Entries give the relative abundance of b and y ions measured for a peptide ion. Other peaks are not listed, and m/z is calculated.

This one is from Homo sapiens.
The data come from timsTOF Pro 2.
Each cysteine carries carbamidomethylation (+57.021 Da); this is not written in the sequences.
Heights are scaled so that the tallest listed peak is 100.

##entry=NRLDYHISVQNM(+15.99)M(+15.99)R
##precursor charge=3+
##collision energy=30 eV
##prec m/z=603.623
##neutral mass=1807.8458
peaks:
(500.254, 100) = b8++
(456.738, 93) = b7++
(499.262, 93) = b4
(711.291, 70) = y5
(400.196, 69) = b6++
(655.803, 65) = y10++
(810.360, 60) = y6
(670.839, 59) = b11++
(469.190, 58) = y3
(897.392, 51) = y7
(1010.476, 50) = y8
(662.326, 48) = b5
(583.233, 46) = y4
(799.385, 42) = b6
(999.501, 30) = b8
(912.469, 29) = b7
(1226.628, 17) = b10

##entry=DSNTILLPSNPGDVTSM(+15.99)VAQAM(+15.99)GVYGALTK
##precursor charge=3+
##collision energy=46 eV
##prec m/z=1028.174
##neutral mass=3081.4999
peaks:
(751.435, 100) = y7
(418.157, 62) = b4
(652.366, 62) = y6
(1055.537, 59) = b10
(644.325, 58) = b6
(830.408, 55) = y16++
(1163.556, 55) = y23++
(1225.625, 46) = y12
(531.241, 46) = b5
(489.303, 44) = y5
(248.160, 43) = y2
(937.455, 39) = y18++
(1014.492, 36) = y20++
(1276.640, 36) = y25++
(757.409, 35) = b7
(1026.529, 34) = y10
(1154.587, 34) = y11
(361.245, 33) = y3
(955.492, 32) = y9
(1471.728, 31) = y14
(1220.098, 29) = y24++
(1324.638, 28) = b13
(1659.808, 13) = y16

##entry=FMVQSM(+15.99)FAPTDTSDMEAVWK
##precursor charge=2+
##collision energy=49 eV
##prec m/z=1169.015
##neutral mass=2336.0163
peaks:
(958.416, 100) = b8
(279.116, 96) = b2
(506.243, 66) = b4
(432.261, 56) = y3
(593.275, 50) = b5
(740.311, 50) = b6
(333.192, 47) = y2
(887.379, 42) = b7
(1372.591, 41) = b12
(763.381, 39) = y6
(965.440, 36) = y8
(1597.720, 24) = y14
(1450.652, 18) = y13
(1379.615, 17) = y12

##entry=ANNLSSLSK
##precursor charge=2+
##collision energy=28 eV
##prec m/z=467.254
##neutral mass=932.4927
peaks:
(521.293, 100) = y5
(748.420, 70) = y7
(234.145, 29) = y2
(634.377, 27) = y6
(413.214, 27) = b4
(862.463, 22) = y8
(300.130, 19) = b3
(434.261, 9) = y4

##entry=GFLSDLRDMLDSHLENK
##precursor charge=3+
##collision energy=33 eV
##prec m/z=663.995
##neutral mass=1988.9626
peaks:
(390.198, 100) = y3
(503.282, 90) = y4
(735.872, 75) = y12++
(452.730, 74) = b8++
(744.351, 67) = b13++
(893.444, 65) = y15++
(727.373, 62) = y6
(922.436, 60) = b16++
(793.386, 57) = y13++
(836.902, 46) = y14++
(640.341, 39) = y5
(842.400, 35) = y7
(1263.604, 28) = b11
(904.452, 26) = b8

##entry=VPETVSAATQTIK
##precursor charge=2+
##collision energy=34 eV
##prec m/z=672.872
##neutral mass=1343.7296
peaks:
(819.457, 100) = y8
(1148.616, 86) = y11
(661.388, 81) = y6
(684.356, 62) = b7
(755.393, 60) = b8
(732.425, 50) = y7
(526.287, 48) = b5
(918.525, 46) = y9
(361.245, 45) = y3
(1019.573, 43) = y10
(1085.547, 42) = b11
(427.219, 36) = b4
(1198.631, 21) = b12

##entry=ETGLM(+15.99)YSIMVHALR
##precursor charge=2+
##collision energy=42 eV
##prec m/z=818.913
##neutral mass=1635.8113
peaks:
(726.408, 100) = y6
(496.299, 66) = y4
(798.334, 65) = b7
(1236.623, 60) = y10
(1278.586, 51) = b11
(595.367, 41) = y5
(926.524, 32) = y8
(1089.587, 27) = y9

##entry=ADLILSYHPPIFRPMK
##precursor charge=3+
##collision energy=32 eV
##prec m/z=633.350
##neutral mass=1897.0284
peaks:
(743.405, 100) = y12++
(643.347, 75) = y10++
(493.286, 74) = y8++
(686.863, 70) = y11++
(856.489, 58) = y14++
(413.239, 56) = b4
(799.947, 50) = y13++
(678.376, 49) = y5
(561.816, 47) = y9++
(1372.719, 38) = y11
(888.512, 36) = y7
(985.565, 24) = y8
(876.469, 19) = b15++
(300.155, 4) = b3

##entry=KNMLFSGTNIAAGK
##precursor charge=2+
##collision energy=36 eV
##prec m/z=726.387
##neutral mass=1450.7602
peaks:
(634.338, 100) = b5
(879.439, 81) = b8
(1106.566, 73) = b10
(1248.641, 70) = b12
(674.383, 67) = y7
(487.270, 65) = b4
(818.437, 60) = y9
(993.482, 58) = b9
(1177.603, 49) = b11
(965.505, 40) = y10
(731.405, 39) = y8
(459.293, 37) = y5
(1323.673, 37) = y13

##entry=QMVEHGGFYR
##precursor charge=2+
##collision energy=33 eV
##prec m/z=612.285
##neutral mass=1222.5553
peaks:
(1095.504, 100) = y9
(964.464, 96) = y8
(865.395, 79) = y7
(542.272, 67) = y4
(736.353, 62) = y6
(599.294, 58) = y5
(625.276, 57) = b5
(682.298, 43) = b6

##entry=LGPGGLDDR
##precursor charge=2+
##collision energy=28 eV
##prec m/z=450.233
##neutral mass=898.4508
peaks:
(325.187, 100) = b4
(405.173, 47) = y3
(575.278, 45) = y5
(632.300, 36) = y6
(786.374, 35) = y8
(729.353, 29) = y7

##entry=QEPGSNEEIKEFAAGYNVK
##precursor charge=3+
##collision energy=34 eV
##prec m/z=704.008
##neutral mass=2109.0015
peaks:
(926.957, 100) = y17++
(1112.522, 94) = b10
(684.862, 83) = y12++
(651.346, 80) = y6
(932.921, 75) = b17++
(982.455, 74) = b18++
(806.404, 68) = y14++
(563.798, 64) = y10++
(878.431, 64) = y16++
(869.452, 60) = y8
(620.340, 59) = y11++
(849.920, 57) = y15++
(1126.589, 52) = y10
(722.383, 48) = y7
(580.309, 48) = y5
(871.343, 41) = b8
(991.479, 35) = y18++
(1239.673, 29) = y11
(499.215, 29) = b5
(730.339, 17) = b13++